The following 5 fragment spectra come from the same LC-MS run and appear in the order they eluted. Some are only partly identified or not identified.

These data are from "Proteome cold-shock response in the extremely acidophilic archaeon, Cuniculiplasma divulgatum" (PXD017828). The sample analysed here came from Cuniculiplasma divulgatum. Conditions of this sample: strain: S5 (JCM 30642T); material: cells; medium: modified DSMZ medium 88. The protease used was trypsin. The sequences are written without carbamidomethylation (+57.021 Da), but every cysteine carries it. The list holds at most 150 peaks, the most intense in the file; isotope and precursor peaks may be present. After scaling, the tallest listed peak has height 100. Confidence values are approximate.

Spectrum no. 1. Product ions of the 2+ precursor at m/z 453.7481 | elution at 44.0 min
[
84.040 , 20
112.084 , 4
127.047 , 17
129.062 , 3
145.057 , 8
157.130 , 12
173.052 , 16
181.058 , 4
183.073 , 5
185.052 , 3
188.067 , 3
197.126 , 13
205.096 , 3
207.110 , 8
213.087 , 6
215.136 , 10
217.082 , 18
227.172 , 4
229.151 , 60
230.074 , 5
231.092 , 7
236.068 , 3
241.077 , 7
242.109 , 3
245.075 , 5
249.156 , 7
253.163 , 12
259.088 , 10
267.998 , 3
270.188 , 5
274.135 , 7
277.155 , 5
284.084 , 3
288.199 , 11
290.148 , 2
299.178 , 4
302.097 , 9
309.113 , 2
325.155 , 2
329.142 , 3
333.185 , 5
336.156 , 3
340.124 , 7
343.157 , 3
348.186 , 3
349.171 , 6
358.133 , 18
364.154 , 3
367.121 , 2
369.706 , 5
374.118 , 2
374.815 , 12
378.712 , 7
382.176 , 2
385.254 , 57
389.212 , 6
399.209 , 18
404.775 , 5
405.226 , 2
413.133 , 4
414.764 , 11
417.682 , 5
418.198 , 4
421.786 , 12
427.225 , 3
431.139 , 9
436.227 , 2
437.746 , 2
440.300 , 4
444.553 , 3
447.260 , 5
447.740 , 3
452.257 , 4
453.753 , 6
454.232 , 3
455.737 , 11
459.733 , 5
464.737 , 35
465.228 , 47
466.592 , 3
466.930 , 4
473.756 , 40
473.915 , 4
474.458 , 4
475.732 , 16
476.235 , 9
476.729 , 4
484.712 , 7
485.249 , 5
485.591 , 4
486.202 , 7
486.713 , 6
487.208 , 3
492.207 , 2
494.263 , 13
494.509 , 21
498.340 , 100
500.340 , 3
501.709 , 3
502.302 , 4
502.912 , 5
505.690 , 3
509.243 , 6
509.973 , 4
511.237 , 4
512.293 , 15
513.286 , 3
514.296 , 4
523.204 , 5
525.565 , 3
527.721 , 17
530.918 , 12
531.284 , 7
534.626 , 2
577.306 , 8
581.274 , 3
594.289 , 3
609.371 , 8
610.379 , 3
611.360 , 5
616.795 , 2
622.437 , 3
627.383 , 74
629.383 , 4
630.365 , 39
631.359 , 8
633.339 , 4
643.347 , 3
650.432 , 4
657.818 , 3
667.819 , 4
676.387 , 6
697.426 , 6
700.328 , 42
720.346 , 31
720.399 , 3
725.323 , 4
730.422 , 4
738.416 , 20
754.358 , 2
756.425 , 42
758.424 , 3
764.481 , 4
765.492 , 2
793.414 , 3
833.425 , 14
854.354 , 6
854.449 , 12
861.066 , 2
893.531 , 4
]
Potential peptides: unassigned

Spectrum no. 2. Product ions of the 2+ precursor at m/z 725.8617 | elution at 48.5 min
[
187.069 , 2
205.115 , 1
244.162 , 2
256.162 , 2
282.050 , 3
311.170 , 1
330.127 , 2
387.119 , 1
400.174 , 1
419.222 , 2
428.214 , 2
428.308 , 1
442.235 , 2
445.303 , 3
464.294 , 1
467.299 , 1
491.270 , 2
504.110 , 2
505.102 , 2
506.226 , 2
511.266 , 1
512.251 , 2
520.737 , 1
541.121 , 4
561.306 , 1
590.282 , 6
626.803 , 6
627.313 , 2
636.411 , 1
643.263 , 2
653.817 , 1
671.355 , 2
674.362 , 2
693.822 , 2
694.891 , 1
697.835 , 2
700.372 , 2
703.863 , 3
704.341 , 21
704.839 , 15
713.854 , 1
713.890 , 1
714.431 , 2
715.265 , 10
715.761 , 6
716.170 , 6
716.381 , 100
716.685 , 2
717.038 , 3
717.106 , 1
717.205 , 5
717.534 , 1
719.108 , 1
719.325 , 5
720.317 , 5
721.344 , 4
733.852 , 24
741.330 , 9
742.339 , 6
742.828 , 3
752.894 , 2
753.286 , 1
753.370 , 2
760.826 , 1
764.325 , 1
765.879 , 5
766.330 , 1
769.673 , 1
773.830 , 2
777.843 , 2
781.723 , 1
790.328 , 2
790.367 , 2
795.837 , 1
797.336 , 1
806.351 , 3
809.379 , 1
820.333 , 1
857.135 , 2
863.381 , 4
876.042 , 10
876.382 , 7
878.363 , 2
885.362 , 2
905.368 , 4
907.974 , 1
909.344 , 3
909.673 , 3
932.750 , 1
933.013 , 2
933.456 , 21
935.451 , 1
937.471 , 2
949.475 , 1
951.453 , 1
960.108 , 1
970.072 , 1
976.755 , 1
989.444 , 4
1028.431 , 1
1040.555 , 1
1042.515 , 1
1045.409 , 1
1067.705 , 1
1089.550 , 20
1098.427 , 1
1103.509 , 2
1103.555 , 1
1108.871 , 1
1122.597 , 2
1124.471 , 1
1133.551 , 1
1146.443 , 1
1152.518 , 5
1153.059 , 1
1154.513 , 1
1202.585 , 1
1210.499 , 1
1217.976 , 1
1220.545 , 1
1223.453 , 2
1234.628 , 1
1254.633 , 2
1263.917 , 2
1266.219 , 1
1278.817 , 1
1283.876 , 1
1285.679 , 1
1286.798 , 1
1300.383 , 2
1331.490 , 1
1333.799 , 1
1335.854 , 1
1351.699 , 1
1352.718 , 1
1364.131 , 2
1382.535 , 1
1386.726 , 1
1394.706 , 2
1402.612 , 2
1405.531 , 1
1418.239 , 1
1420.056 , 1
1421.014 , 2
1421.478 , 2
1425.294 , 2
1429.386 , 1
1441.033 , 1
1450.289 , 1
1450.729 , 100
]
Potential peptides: no peptide assigned

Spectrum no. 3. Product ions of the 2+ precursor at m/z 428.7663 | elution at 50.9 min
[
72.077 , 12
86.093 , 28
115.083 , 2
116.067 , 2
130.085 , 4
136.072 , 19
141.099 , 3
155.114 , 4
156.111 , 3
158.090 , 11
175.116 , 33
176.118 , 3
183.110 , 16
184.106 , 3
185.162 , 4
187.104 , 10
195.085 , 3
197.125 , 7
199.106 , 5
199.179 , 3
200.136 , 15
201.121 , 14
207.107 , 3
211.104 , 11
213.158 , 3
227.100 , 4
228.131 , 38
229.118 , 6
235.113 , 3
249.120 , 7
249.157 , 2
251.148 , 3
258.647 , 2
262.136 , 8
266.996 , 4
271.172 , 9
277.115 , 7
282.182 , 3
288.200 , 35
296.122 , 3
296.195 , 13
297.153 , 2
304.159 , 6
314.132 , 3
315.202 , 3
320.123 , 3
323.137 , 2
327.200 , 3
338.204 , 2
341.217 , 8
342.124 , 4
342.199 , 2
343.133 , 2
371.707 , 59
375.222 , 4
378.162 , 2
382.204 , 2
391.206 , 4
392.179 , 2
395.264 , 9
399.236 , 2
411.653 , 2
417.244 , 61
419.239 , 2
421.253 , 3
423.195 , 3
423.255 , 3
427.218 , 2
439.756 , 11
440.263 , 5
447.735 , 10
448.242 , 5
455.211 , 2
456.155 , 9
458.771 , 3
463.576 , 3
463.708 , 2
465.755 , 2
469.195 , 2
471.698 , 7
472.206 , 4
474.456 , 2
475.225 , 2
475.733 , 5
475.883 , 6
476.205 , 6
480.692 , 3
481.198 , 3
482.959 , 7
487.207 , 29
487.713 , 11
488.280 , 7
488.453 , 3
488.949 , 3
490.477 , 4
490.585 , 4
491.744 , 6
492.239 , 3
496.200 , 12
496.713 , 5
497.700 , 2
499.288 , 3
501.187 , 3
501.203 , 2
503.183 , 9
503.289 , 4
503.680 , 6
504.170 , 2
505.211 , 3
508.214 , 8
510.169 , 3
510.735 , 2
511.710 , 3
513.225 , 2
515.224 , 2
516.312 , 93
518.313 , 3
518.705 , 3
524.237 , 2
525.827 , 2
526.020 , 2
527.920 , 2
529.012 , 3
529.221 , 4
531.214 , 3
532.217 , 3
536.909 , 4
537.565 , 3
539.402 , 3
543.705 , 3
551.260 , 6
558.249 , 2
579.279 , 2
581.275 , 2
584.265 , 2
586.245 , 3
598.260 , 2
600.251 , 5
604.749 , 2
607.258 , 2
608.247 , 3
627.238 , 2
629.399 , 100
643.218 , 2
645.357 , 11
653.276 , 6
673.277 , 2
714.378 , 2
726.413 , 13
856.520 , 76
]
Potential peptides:
* LNIVEIR	70%
Annotation:
158.090 → y1-NH3
175.116 → y1
176.118 → y1 isotope
200.136 → a2
201.121 → int VE-CO
211.104 → b2-NH3
213.158 → int IV
228.131 → b2
229.118 → int VE
271.172 → y2-NH3
288.200 → y2
315.202 → y5++
327.200 → int NIV
341.217 → b3
342.199 → int IVE
399.236 → y3-H2O
417.244 → y3
423.255 → b4-NH3
499.288 → y4-NH3
516.312 → y4
629.399 → y5
726.413 → y6-NH3
856.520 → prec

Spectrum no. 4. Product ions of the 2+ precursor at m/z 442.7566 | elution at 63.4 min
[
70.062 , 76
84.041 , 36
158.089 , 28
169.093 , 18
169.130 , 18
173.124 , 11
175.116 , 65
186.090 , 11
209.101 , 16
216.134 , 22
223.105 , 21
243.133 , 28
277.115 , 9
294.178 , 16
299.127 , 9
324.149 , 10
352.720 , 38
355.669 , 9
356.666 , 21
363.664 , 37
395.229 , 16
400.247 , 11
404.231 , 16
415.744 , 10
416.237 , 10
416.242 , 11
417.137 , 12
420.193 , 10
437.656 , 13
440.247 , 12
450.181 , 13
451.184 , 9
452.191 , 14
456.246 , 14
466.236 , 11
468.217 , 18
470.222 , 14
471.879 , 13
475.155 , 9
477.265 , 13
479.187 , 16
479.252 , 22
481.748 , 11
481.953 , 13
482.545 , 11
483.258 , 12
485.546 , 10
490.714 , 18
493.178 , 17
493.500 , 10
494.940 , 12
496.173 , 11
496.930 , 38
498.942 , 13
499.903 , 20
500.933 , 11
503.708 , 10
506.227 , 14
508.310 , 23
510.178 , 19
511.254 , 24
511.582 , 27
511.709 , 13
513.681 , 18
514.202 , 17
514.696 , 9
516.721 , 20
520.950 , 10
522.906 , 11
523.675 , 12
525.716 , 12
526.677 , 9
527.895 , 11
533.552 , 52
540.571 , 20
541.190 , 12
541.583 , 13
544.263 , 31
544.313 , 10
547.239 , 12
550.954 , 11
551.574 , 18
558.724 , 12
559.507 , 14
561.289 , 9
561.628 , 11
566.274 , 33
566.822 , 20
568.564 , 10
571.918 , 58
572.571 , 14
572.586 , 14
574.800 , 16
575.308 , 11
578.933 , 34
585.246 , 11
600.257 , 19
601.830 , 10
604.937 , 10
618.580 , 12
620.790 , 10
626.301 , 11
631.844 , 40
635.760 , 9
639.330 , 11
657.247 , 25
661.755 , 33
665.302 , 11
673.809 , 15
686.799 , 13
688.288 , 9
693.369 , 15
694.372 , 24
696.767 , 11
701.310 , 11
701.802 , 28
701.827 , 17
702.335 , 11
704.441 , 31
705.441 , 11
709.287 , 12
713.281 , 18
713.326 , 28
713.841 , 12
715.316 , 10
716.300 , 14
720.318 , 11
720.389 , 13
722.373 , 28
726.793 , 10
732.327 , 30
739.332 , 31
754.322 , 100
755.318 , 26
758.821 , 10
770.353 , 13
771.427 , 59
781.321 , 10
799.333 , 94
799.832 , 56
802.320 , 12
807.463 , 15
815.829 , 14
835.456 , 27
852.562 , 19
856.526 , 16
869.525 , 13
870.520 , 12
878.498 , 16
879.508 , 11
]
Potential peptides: unidentified

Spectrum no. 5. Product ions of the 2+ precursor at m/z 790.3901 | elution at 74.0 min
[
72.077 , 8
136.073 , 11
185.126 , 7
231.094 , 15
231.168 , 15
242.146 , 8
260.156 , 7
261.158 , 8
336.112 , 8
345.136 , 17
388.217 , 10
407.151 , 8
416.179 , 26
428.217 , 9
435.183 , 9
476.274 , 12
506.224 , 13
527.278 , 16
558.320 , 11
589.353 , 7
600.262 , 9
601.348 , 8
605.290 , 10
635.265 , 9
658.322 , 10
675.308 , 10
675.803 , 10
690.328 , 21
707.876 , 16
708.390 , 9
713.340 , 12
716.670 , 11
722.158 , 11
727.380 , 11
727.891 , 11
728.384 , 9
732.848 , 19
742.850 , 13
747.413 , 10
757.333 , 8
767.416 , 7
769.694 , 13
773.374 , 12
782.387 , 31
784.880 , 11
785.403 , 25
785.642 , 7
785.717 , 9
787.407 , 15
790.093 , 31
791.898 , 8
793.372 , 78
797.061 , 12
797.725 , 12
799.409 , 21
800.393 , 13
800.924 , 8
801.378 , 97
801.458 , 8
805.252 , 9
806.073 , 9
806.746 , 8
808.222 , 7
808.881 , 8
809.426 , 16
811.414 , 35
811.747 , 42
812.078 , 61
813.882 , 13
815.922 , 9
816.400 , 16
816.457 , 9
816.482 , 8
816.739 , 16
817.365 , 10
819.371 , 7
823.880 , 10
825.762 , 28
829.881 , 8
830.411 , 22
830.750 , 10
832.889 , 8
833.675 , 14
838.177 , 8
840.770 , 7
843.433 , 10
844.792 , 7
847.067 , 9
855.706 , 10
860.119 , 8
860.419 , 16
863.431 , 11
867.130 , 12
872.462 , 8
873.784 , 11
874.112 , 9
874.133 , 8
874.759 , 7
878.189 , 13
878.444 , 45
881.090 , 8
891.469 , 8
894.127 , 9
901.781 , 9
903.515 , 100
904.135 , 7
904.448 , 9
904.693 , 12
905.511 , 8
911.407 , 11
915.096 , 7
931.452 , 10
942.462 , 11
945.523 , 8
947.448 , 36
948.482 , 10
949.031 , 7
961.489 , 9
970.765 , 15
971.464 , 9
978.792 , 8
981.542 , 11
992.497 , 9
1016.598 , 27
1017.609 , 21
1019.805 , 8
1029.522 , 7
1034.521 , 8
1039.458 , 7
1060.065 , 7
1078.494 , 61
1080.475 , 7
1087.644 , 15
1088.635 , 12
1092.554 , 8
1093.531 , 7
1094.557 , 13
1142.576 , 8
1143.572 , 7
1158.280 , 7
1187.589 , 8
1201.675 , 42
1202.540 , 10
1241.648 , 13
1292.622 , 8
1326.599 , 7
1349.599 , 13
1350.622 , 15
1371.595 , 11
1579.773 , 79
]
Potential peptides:
* DCLTVLDFVGQANK	30%
Annotation:
261.158 → y2
817.365 → b7
860.419 → y8-H2O
878.444 → y8
1579.773 → prec